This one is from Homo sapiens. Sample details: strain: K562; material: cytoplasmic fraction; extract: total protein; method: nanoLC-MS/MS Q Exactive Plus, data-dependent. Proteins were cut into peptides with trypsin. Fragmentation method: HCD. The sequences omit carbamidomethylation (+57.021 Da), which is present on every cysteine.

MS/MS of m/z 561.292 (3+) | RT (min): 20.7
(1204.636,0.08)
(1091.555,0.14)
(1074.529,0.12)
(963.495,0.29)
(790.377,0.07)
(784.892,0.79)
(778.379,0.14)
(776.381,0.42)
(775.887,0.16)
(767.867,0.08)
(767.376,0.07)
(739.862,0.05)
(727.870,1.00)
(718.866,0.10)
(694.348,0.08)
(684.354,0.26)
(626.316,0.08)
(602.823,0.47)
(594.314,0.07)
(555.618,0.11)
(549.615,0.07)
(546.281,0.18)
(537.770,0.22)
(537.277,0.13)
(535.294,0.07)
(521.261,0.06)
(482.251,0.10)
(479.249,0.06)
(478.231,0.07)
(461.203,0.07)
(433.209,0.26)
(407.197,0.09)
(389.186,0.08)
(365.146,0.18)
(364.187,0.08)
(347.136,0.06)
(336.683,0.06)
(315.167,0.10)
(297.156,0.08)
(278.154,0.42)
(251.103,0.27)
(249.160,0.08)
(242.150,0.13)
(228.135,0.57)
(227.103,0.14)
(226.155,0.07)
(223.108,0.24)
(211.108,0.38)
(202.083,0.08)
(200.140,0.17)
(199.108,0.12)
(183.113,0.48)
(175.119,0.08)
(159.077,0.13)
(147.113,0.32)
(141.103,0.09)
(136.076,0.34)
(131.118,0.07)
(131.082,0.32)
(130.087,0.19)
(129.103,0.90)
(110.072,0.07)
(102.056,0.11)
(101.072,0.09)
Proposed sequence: LNSYIQGKNEKEMK (prob. 99%)
Modifications: none
Chemical formula: C72H120N20O24S
Calculated monoisotopic mass: 1680.8505 Da
Protein match: Heme-binding protein 2 (HEBP2, Q9Y5Z4)
Protein positions: 69-82
Organism: Homo sapiens
Peak assignments: 101.072 -> imm(Q); 102.056 -> imm(E); 129.103 -> y1-H2O; 130.087 -> y1-NH3; 136.076 -> imm(Y); 147.113 -> y1; 200.140 -> a2; 202.083 -> internal-NS; 211.108 -> b2-NH3; 223.108 -> internal-SY-CO; 228.135 -> b2; 242.150 -> internal-IQ; 251.103 -> internal-SY; 278.154 -> y2; 297.156 -> b3-H2O; 315.167 -> b3; 347.136 -> internal-NSY-H2O; 364.187 -> internal-SYI; 365.146 -> internal-NSY; 389.186 -> y3-H2O; 407.197 -> y3; 461.203 -> b4-NH3; 478.231 -> b4; 482.251 -> y8²⁺; 535.294 -> y4; 537.277 -> y9-H2O²⁺; 537.770 -> y9-NH3²⁺; 546.281 -> y9²⁺; 555.618 -> precursor-NH3³⁺; 594.314 -> y10-NH3²⁺; 602.823 -> y10²⁺; 684.354 -> y11²⁺; 694.348 -> b12-NH3²⁺; 718.866 -> y12-H2O²⁺; 727.870 -> y12²⁺; 775.887 -> y13-H2O²⁺; 778.379 -> y6; 784.892 -> y13²⁺; 963.495 -> y8; 1074.529 -> y9-NH3; 1091.555 -> y9; 1204.636 -> y10